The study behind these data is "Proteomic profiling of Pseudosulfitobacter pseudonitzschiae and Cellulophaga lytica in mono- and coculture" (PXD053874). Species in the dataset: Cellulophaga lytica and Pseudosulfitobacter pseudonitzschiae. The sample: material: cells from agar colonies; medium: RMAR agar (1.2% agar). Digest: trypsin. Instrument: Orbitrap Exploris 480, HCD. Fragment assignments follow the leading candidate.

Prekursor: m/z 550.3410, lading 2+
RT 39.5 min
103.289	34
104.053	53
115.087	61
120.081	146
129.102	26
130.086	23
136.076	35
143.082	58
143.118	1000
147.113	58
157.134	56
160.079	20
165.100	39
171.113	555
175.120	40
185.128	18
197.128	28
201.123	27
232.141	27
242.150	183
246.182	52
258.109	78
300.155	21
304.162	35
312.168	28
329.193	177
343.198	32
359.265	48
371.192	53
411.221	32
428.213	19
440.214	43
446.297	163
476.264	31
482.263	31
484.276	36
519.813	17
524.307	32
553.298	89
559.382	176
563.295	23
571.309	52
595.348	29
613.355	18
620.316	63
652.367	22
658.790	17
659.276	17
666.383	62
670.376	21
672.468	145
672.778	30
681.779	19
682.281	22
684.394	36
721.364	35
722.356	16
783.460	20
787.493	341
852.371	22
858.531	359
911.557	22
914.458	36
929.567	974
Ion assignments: y1 at 147.113; y2 at 246.182; y3 at 359.265; y4 at 446.297; y5 at 559.382; y6 at 672.468; y7 at 787.493; y8 at 858.531; y9 at 929.567; b2 at 171.113; b3 at 242.150; b5 at 428.213; y1-H2O at 129.102; y1-NH3 at 130.086; y9-H2O at 911.557; a2 at 143.118; internal AA-CO at 115.087; internal AA at 143.082; internal LS at 201.123; internal AAD at 258.109; internal ADI at 300.155; internal AADI at 371.192
ID: AVAADILSLVK, probability 0.99
PTMs: none | Molecular formula: C50H90N12O15 | Precursor mass error: +2.4 ppm | Matched intensity: 73% | Bonds covered: 9 of 10 | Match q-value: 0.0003 | Source protein: Glycine dehydrogenase (decarboxylating) (gcvP, F0RED0) | Position in protein: 240-250 | Specificity: one end was not made by the enzyme | Order taken from the database: A1-V2